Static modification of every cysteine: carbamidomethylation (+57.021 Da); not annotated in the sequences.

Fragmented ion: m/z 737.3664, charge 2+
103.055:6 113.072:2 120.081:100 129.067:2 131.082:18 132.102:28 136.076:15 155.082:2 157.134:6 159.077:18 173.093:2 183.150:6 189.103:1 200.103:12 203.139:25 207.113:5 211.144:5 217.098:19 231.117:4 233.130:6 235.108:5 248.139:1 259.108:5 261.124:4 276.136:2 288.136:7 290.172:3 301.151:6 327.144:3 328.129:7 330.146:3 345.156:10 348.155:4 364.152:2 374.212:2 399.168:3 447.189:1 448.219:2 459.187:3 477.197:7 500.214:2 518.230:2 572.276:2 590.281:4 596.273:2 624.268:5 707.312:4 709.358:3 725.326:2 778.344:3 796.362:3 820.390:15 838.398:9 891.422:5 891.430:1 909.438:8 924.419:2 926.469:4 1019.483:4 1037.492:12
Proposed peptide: LPYSEFTAQFSAL
Confidence: 99%
Modified residues: none; Error: -0.3 ppm; Bonds covered: 9 of 12; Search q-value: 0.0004; Protein match: Biotin carboxylase (SMACR_09567, A0A8S8ZG96); Organism: Sordaria macrospora; Precursor neutral mass: 1472.718 Da; Cleavage: one end was not made by the enzyme; Stretches of unproven order: L1-P2, S4-E5, F6-T7
Interpreted peaks:
103.055 6 none
113.072 2 none
120.081 100 imm F
129.067 2 none
131.082 18 internal SA-CO
132.102 28 y1
136.076 15 imm Y
155.082 2 internal TA-H2O
157.134 6 none
159.077 18 internal SA
173.093 2 internal TA
183.150 6 a2
189.103 1 none
200.103 12 internal AQ
203.139 25 y2
207.113 5 internal FS-CO
211.144 5 b2
217.098 19 internal FS-H2O
231.117 4 none
233.130 6 internal PY-CO
235.108 5 internal FS
248.139 1 internal QF-CO
259.108 5 none
261.124 4 internal PY
276.136 2 internal QF
288.136 7 none
290.172 3 y3
301.151 6 internal TAQ
327.144 3 none
328.129 7 none
330.146 3 internal PYS-H2O
345.156 10 none
348.155 4 internal PYS
364.152 2 internal SEF
374.212 2 b3
399.168 3 none
447.189 1 none
448.219 2 internal FTAQ
459.187 3 none
477.197 7 internal PYSE
500.214 2 none
518.230 2 none
572.276 2 b5-H2O
590.281 4 b5
596.273 2 none
624.268 5 internal PYSEF
707.312 4 none
709.358 3 none
725.326 2 none
778.344 3 none
796.362 3 none
820.390 15 b7-H2O
838.398 9 b7
891.422 5 b8-H2O
891.430 1 none
909.438 8 b8
924.419 2 none
926.469 4 none
1019.483 4 b9-H2O
1037.492 12 b9

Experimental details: The sample was obtained from Sordaria macrospora. Recorded for this sample: material: mycelium, biotin affinity-enriched proteins; medium: Biomalt maize medium. Peptides were generated by digestion with trypsin. Instrument | Q Exactive HF. Multiply charged fragments may be listed at their singly charged m/z, since the data were charge-deconvoluted.